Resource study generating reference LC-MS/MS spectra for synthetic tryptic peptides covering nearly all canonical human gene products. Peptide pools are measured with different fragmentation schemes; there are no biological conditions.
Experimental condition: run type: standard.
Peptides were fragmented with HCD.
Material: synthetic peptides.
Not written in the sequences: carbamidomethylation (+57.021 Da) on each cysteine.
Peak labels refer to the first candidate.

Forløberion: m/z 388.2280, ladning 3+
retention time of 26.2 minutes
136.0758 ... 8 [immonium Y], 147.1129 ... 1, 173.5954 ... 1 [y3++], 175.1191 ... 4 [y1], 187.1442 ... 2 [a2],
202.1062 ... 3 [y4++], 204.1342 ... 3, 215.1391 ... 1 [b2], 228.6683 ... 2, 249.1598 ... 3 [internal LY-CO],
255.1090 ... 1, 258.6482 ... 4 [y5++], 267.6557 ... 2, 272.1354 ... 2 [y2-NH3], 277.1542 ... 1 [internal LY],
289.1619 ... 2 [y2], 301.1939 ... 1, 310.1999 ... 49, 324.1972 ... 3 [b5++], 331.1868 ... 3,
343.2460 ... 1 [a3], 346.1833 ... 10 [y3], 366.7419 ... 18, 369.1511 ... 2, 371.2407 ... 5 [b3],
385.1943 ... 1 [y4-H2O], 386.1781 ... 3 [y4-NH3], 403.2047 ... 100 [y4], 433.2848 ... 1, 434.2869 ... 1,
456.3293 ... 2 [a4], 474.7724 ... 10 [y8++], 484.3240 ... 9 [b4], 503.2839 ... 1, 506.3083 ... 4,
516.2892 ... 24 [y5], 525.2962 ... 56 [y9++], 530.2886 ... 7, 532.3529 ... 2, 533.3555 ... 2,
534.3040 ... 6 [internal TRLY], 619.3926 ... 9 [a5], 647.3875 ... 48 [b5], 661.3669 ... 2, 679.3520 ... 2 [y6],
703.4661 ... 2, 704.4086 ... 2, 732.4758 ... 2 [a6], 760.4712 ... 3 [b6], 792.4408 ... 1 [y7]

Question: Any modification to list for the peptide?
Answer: None.

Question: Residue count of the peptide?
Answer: 10 residues long.

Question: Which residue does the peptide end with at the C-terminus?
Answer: R, that is, arginine.

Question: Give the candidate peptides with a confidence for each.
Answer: LTRLYLGGNR
Chance of being right: 99%

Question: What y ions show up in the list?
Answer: y1, y2, y3, y4, y5, y6, y7, y8 and y9.

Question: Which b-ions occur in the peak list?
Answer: b2, b3, b4, b5 and b6.

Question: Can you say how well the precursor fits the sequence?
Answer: Referenced to the computed m/z of 388.2279, the error is +0.3 ppm.